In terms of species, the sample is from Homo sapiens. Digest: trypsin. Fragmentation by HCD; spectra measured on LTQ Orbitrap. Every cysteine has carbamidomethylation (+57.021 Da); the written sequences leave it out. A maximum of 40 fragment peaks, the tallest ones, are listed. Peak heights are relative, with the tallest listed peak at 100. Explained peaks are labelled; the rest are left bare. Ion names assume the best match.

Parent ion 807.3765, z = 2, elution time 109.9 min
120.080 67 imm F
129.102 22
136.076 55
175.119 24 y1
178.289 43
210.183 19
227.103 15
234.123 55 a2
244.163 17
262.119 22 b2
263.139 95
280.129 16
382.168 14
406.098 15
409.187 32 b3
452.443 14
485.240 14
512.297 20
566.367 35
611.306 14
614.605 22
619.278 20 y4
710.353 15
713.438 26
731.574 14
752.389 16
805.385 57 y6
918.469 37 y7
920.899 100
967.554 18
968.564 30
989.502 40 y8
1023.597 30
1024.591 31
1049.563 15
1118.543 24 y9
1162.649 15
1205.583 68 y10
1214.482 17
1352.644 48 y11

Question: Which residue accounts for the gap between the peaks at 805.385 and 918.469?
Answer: A residue mass of 113.084, that of leucine or isoleucine (L/I), matches the observed gap of 113.084.

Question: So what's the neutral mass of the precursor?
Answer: 1612.738 Da, i.e. (m/z − 1.00728) × 2.

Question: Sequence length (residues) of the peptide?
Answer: A total of 13 residues.

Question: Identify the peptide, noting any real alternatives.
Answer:
1) NFFSEAISVEWER | good

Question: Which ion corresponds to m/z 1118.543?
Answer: m/z 1118.543 corresponds to y9, i.e. the last 9 residues (EAISVEWER), charge 1+.

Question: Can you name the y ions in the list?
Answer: y1, y4, y6, y7, y8, y9, y10 and y11.

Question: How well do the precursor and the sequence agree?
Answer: The m/z should be 807.3834 in theory, so the error is -8.5 ppm.

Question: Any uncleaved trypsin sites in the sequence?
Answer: No, none.